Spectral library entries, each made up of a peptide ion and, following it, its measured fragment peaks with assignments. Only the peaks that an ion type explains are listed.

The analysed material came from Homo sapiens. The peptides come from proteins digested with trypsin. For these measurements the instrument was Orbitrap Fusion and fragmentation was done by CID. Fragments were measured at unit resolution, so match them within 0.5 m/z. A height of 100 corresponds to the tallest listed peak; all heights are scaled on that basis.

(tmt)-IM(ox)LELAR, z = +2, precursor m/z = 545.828
175.01 9 y1
229.11 12 y2-NH3
315.24 54 a1
343.24 100 b1
359.18 53 y3
360.22 11 y3 isotope
472.37 10 b2-H2O
488.31 43 y4
489.32 19 y4 isotope
490.31 24 b2
491.30 9 b2 isotope
537.05 100 parent-H2O 2+
601.31 16 y5
603.36 32 b3
732.42 54 b4
916.49 16 b6
Confidence in the match: 0.95

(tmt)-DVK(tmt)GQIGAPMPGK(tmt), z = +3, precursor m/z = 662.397
265.74 5 y3 2+
345.26 4 b1
376.36 6 y1
401.42 2 b3 2+
433.38 5 y2
493.97 25 b5 2+
530.41 55 y3
531.39 13 y3 isotope
550.55 22 b6 2+
579.10 37 b7 2+
614.62 100 b8 2+
728.71 27 b10 2+
758.52 48 y5
759.51 18 y5 isotope
821.26 8 y12 2+
829.55 3 y6
830.60 2 y6 isotope
886.60 11 y7
887.58 4 y7 isotope
999.62 3 y8
1227.79 6 b8
1228.88 4 b8 isotope
Confidence in the match: 0.99

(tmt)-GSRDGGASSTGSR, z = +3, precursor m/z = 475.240
175.10 14 y1
265.76 13 b3 2+
287.23 24 b1
302.20 8 y3-NH3
319.26 14 y3
323.21 100 b4 2+
420.21 25 y4
459.31 42 b8 2+
469.45 74 parent-H2O 3+
502.71 13 b9 2+
507.29 25 y5
553.51 16 b10 2+
569.31 7 y12 2+
581.96 45 b11 2+
594.35 39 y6
595.33 11 y6 isotope
625.21 44 b12 2+
665.33 8 y7
779.39 35 y9
780.36 16 y9 isotope
Confidence in the match: 0.99

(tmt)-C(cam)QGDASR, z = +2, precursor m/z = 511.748
175.09 8 y1
245.17 3 y2-NH3
315.24 6 y3-H2O
333.22 87 y3
362.28 3 a1
390.26 8 b1
503.01 36 parent-H2O 2+
518.38 4 b2
575.33 3 b3
633.34 4 y6
690.37 100 b4
691.35 27 b4 isotope
761.40 10 b5
762.39 3 b5 isotope
830.40 2 b6-H2O
848.43 12 b6
849.41 4 b6 isotope
Confidence in the match: 0.99